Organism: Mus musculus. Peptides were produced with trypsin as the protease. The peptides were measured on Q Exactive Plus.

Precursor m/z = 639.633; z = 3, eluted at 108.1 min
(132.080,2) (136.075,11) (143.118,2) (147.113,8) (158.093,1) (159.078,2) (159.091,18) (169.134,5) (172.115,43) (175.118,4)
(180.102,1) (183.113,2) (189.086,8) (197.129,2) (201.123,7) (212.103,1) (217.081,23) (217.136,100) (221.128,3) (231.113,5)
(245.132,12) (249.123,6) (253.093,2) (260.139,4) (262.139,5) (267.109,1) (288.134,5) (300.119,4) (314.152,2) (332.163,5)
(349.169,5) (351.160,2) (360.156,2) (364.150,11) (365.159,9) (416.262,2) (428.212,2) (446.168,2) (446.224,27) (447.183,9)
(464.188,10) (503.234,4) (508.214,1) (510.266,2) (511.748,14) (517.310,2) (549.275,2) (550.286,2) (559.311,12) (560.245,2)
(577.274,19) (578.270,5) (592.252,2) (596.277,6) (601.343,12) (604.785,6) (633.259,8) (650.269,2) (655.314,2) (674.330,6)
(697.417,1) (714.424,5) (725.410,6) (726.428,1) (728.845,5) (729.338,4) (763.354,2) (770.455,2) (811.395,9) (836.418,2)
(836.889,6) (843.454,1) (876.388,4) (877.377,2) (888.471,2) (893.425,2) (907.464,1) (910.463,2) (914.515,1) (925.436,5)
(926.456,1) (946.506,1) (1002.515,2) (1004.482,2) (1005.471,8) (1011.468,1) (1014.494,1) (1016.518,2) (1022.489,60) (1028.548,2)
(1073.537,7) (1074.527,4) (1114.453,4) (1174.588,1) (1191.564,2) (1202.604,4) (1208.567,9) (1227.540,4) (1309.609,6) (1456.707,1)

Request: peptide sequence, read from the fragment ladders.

The uncharged mass of the precursor at m/z 639.633 (3+) is 1915.877 Da.

Stepping through the y ions from the C-terminus, beginning from water plus a proton (19.018):
y1 147.113: +128.095 = K
y2 262.139: +115.026 = D
y3 349.169: +87.030 = S
y4 446.224: +97.055 = P
y5 559.311: +113.087 = L/I
y6 674.330: +115.019 = D
y7 811.395: +137.065 = H
y8 925.436: +114.041 = N
y9 1022.489: +97.053 = P
y10 1208.567: +186.078 = W
y11 1309.609: +101.042 = T
Taking the last y ion from MH+ leaves 607.28 = residues not identified by this step

b series, N-terminal end first, starting from the mass of a proton (1.007):
b2 245.132: +244.125 = a gap (could be F + P, or L/I + M, in either order)
b3 332.163: +87.031 = S

b 332.163 plus y 1309.609 differs from the neutral mass plus two protons by 276.12 = a gap (could be E + F, in either order)

So far the sequence reads <gap 244.125>S<gap 276.12>TWPNHDLPSDK, with masses in place of the unread parts. Each L may be isoleucine.

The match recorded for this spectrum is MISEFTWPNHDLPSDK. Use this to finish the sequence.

The gap of 244.125 is MI, calculated 244.125.
The gap of 276.12 is EF, calculated 276.111.
The peptide's calculated mass is 1915.877 Da.

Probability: 99%
Ion assignments: 147.11 is y1, 262.14 is y2, 349.17 is y3, 446.22 is y4, 559.31 is y5, 674.33 is y6, 811.40 is y7, 925.44 is y8, 1022.49 is y9, 511.75 is y9 2+, 1208.57 is y10, 604.79 is y10 2+, 1309.61 is y11, 655.31 is y11 2+, 728.85 is y12 2+, 836.89 is y14 2+, 893.43 is y15 2+, 245.13 is b2, 332.16 is b3, 428.21 is y4-H2O, 1004.48 is y9-H2O, 1005.47 is y9-NH3, 503.23 is y9-NH3 2+, 596.28 is y10-NH3 2+, 314.15 is b3-H2O, 217.14 is a2, 183.11 is int. IS-H2O, 189.09 is int. SE-CO, 201.12 is int. IS, 212.10 is int. PN, 217.08 is int. SE, 221.13 is int. FT-CO, 231.11 is int. FT-H2O, 249.12 is int. FT, 253.09 is int. HD, 260.14 is int. TW-CO, 288.13 is int. TW, 300.12 is int. PSD, 364.15 is int. SEF, 464.19 is int. PNHD, 577.27 is int. PNHDL, 159.09 is immonium W